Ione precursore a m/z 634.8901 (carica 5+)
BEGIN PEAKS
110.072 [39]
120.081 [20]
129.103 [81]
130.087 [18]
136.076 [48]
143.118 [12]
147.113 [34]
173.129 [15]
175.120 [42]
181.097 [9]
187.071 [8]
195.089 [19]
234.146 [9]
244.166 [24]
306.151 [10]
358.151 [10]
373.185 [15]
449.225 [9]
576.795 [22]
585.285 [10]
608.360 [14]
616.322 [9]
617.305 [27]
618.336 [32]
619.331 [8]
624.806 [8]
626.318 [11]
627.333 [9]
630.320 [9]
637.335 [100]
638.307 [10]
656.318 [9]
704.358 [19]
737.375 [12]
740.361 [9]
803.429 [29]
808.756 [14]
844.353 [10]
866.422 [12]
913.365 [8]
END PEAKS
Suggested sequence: YPAPNDGESLDAGTETHANLNHEVYYHR
Conf.: possible, 60%
Precursor neutral mass: 3169.414 Da
Peak annotations: 175.120 (y1); 638.307 (y4); 737.375 (y5); 866.422 (y6); 373.185 (y8+++); 844.353 (b8); 913.365 (b9-H2O); 110.072 (imm. H); 136.076 (imm. Y)

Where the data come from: Protease: trypsin. Method used for fragmentation: HCD.